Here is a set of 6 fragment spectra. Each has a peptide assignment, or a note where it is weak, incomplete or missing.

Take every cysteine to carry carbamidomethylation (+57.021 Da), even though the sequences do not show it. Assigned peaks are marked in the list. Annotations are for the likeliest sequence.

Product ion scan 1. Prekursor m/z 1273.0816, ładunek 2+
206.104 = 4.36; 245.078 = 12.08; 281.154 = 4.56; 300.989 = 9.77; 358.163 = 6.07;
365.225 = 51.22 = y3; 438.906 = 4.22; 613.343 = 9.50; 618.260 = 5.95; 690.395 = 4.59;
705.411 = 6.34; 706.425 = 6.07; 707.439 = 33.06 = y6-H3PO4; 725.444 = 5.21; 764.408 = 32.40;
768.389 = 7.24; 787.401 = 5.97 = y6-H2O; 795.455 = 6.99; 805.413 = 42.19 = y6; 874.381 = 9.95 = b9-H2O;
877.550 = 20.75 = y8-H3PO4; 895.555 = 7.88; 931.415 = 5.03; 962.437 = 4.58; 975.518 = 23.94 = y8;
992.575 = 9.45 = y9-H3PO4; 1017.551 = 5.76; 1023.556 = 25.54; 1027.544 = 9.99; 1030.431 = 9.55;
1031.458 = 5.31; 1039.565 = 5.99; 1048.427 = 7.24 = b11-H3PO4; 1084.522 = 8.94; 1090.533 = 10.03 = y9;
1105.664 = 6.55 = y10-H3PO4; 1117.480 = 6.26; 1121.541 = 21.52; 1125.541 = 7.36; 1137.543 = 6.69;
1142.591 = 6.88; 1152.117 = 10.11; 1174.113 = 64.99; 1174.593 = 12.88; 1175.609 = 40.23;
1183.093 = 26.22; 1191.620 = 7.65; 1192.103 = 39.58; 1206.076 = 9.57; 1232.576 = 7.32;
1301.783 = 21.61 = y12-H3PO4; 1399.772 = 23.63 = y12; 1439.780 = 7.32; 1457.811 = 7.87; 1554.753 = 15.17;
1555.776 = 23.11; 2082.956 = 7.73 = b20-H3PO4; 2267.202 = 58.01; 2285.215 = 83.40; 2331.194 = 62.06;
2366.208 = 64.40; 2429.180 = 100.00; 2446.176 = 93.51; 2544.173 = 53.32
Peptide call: AGM(+15.99)SSNQSISS(+79.97)PVLDAVPR(+6.02)T(+79.97)PSR(+6.02)
Posterior probability: 50%
Could also be: AGM(+15.99)S(+79.97)SNQSISSPVLDAVPR(+6.02)T(+79.97)PSR(+6.02) - 15%; AGM(+15.99)SS(+79.97)NQSISSPVLDAVPR(+6.02)T(+79.97)PSR(+6.02) - 10%; AGM(+15.99)SSNQSIS(+79.97)SPVLDAVPR(+6.02)T(+79.97)PSR(+6.02) - 10%; anything else - 15%
Positional isomers that this scan does not fully resolve.

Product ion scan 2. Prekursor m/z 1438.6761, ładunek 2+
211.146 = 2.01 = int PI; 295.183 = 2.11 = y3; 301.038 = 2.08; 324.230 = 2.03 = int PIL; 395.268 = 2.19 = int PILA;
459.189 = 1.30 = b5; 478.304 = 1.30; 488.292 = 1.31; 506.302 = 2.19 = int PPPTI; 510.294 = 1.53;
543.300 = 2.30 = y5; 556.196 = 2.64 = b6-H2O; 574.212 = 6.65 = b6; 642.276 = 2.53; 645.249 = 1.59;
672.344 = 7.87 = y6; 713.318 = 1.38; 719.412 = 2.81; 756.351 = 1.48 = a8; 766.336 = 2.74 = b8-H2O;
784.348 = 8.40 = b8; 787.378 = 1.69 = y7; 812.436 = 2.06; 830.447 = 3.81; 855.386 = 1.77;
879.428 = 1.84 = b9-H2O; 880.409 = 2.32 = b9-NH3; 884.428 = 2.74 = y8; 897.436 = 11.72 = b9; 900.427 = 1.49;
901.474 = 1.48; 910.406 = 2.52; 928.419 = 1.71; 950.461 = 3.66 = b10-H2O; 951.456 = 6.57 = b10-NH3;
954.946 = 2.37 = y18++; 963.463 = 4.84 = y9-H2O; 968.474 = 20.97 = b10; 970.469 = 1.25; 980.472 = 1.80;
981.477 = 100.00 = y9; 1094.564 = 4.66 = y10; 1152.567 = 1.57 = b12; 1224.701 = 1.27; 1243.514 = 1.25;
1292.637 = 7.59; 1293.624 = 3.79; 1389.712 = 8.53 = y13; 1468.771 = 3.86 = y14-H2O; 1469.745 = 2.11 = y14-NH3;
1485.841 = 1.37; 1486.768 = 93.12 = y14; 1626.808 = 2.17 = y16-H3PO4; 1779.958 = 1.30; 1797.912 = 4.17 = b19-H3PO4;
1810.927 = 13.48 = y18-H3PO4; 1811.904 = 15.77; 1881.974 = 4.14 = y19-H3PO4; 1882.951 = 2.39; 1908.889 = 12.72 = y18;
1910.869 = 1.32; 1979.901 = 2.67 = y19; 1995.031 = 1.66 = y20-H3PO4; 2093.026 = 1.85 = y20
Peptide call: AGSNEDPILAPSGT(+79.97)PPPTIPPDETFGGR(+6.02)
Posterior probability: 90%
Could also be: AGSNEDPILAPS(+79.97)GTPPPTIPPDETFGGR(+6.02) - 10%
Positional isomers that this scan does not fully resolve.
Modifications: phosphorylation on T14 and a heavy SILAC label on R28
Monoisotopic mass: 2875.3373 Da
Precursor mass error: +0.1 ppm
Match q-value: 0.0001
Residues whose order the peaks leave open: A1-E5, P7-I8, P11-S12, G13-T14, P16-T18, T24-F25, G26-R28

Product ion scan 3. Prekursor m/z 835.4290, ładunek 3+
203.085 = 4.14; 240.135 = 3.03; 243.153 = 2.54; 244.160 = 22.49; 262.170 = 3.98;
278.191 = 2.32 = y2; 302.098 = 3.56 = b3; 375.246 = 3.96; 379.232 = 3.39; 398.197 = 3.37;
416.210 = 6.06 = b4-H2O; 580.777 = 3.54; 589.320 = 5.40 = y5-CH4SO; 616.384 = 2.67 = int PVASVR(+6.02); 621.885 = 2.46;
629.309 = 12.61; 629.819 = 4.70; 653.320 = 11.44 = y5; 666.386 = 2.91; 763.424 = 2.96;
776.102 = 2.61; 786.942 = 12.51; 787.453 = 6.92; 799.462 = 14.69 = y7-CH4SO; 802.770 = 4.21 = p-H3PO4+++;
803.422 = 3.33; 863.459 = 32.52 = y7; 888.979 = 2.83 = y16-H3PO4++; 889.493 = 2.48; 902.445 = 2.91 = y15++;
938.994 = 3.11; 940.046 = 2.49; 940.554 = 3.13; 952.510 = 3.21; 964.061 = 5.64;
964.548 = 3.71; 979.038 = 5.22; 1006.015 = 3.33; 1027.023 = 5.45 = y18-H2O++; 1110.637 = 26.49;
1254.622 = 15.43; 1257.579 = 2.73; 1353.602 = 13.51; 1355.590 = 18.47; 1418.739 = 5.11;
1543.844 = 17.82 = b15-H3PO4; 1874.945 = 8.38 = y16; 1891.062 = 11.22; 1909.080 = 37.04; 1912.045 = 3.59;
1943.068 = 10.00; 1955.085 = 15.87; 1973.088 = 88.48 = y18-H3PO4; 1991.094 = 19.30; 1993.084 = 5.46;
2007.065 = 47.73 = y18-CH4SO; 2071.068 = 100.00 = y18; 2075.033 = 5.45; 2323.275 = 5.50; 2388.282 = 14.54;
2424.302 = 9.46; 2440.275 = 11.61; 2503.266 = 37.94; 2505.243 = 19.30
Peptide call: GDEK(+4.03)PVASVR(+6.02)PVQST(+79.97)PIPM(+15.99)MPR(+6.02)
Posterior probability: 35%
Could also be: GDEK(+4.03)PVASVR(+6.02)PVQS(+79.97)TPIPM(+15.99)MPR(+6.02) - 20%; GDEK(+4.03)PVASVR(+6.02)PVQS(+79.97)TPIPMM(+15.99)PR(+6.02) - 15%; anything else - 30%
Positional isomers that this scan does not fully resolve.

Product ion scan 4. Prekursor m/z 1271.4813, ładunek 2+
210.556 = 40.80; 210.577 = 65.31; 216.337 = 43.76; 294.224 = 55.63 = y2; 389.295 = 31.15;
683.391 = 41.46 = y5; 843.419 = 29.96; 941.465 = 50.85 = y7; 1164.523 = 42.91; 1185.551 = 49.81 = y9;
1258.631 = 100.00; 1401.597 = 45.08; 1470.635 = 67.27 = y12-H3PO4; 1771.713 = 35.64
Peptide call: TAAGEYDS(+79.97)VSES(+79.97)EDEEM(+15.99)LEIR(+6.02)
Posterior probability: 15%
Could also be: TAAGEYDS(+79.97)VS(+79.97)ESEDEEM(+15.99)LEIR(+6.02) - 15%; TAAGEY(+79.97)DSVS(+79.97)ESEDEEM(+15.99)LEIR(+6.02) - 15%; TAAGEY(+79.97)DSVSES(+79.97)EDEEM(+15.99)LEIR(+6.02) - 10%; anything else - 45%
Positional isomers that this scan does not fully resolve.

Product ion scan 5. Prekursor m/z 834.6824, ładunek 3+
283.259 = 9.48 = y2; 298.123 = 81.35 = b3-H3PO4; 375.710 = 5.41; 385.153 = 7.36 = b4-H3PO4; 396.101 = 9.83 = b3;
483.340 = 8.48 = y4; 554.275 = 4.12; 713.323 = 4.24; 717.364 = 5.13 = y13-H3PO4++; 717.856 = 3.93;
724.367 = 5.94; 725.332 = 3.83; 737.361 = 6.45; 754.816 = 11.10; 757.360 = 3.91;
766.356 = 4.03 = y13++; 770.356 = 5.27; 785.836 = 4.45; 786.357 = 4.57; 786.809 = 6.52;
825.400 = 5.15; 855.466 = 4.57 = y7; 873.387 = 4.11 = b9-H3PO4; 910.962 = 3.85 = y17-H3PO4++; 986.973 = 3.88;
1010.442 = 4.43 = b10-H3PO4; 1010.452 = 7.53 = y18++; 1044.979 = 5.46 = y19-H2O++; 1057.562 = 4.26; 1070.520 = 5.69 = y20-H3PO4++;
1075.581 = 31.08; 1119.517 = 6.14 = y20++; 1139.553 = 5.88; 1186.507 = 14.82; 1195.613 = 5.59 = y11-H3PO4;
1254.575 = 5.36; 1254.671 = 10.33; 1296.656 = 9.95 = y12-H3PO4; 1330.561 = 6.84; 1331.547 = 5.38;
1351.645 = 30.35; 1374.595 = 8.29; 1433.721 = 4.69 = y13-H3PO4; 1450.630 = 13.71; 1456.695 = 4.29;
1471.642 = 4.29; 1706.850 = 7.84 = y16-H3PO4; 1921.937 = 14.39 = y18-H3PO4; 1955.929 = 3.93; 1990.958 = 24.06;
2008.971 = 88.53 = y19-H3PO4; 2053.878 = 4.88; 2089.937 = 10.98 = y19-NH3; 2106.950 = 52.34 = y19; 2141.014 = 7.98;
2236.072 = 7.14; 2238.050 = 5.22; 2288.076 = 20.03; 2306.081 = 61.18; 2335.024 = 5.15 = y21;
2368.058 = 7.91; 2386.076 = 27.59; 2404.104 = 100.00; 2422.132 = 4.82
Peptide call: S(+79.97)PMSTNSSVHTGS(+79.97)DVEQDAEK(+4.03)K(+4.03)
Posterior probability: 85%
Could also be: S(+79.97)PMSTNSSVHT(+79.97)GSDVEQDAEK(+4.03)K(+4.03) - 15%
Positional isomers that this scan does not fully resolve.
Modifications: phosphorylation on S1, phosphorylation on S13, a SILAC label on K21 and a SILAC label on K22
Monoisotopic mass: 2501.0270 Da
Precursor mass error: -0.7 ppm
Residues whose order the peaks leave open: T5-V9, H10-V15, E16-D18, A19-E20

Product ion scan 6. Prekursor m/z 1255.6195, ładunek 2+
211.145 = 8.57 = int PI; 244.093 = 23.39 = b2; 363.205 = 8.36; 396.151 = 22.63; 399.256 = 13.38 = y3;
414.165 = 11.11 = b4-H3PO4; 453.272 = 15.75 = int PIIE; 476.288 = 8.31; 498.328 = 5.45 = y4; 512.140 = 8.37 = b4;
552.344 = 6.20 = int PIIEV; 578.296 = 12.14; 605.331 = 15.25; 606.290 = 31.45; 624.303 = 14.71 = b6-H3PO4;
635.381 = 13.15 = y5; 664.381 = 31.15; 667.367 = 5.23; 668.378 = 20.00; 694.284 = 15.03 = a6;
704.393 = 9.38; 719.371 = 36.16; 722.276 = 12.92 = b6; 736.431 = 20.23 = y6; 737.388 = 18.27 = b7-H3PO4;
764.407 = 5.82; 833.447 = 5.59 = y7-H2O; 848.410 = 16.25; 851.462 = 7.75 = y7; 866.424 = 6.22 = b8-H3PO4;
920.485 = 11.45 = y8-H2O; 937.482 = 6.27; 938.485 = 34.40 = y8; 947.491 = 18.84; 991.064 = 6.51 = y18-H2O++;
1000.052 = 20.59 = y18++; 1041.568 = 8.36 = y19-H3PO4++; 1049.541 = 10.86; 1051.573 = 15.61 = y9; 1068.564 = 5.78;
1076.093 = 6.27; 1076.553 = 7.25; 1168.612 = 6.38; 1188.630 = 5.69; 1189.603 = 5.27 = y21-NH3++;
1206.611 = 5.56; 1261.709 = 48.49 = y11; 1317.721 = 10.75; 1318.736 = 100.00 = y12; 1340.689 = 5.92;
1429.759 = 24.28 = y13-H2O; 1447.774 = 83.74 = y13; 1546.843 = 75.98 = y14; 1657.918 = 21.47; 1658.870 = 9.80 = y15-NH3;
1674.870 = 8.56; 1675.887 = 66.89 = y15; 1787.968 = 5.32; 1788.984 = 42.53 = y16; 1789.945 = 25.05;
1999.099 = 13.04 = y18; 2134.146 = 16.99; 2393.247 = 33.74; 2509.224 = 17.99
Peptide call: DQST(+79.97)PIIEVEGPLLSDTHVTFK(+4.03)
Posterior probability: 90%
Could also be: DQS(+79.97)TPIIEVEGPLLSDTHVTFK(+4.03) - 5%
Positional isomers that this scan does not fully resolve.
Modifications: phosphorylation on T4 and a SILAC label on K22
Monoisotopic mass: 2509.2291 Da
Precursor mass error: -1.9 ppm
Residues whose order the peaks leave open: D1-Q2, S3-T4, P5-I6, P12-L13, T20-K22

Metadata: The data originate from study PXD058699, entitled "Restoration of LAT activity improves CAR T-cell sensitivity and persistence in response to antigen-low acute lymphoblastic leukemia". Material from Homo sapiens was analysed. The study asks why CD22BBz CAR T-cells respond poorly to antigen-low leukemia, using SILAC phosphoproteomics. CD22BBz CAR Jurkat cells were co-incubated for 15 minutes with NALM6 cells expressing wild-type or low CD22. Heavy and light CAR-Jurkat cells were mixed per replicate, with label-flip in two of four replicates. Peptides were produced with trypsin as the protease. Measured on Q Exactive HF-X. Where isotope peaks gave a fragment's charge, it was converted to its singly charged m/z.